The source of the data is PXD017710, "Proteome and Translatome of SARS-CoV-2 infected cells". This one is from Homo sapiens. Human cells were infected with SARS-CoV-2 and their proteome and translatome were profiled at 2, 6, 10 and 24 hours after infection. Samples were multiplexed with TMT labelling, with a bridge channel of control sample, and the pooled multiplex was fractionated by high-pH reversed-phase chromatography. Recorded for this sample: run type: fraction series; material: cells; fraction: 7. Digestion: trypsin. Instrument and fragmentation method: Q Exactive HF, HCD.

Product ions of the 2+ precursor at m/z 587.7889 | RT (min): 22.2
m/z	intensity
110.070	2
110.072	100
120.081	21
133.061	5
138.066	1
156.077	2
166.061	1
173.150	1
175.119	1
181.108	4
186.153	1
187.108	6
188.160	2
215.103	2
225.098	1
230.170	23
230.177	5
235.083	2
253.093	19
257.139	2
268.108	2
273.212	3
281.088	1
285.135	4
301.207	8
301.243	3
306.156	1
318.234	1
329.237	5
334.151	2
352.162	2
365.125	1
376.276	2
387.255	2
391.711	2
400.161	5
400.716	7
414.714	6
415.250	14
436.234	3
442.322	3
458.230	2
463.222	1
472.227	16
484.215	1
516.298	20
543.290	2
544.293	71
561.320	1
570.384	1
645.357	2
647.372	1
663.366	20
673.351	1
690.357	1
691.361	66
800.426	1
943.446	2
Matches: {"[TMT6plex]-ANEFHDVN": "98%"}
Formula: C48[13C]4H76N13[15N]O17
Monoisotopic mass: 1173.5617 Da
Error: +1.3 ppm
Share of listed intensity explained: 85%
Bond coverage: 7 of 7
Protein: Thioredoxin-dependent peroxide reductase, mitochondrial (PRDX3, P30048)
Protein's organism: Homo sapiens
Termini: one end was not made by the enzyme
Order not shown by the fragments: none
Peak identities:
- 110.072: imm H
- 120.081: imm F
- 133.061: y_1
- 215.103: y_2-NH3
- 225.098: int(HD-CO)
- 230.170: cleaved tag
- 253.093: int(HD)
- 257.139: int(FH-CO)
- 273.212: a_1
- 285.135: int(FH)
- 301.207: b_1
- 352.162: int(HDV)
- 387.255: a_2
- 400.161: int(FHD)
- 414.714: b_5++
- 415.250: b_2
- 463.222: b_6-H2O++
- 472.227: b_6++
- 484.215: y_4
- 516.298: a_3
- 544.293: b_3
- 663.366: a_4
- 673.351: b_4-H2O
- 691.361: b_4
- 943.446: b_6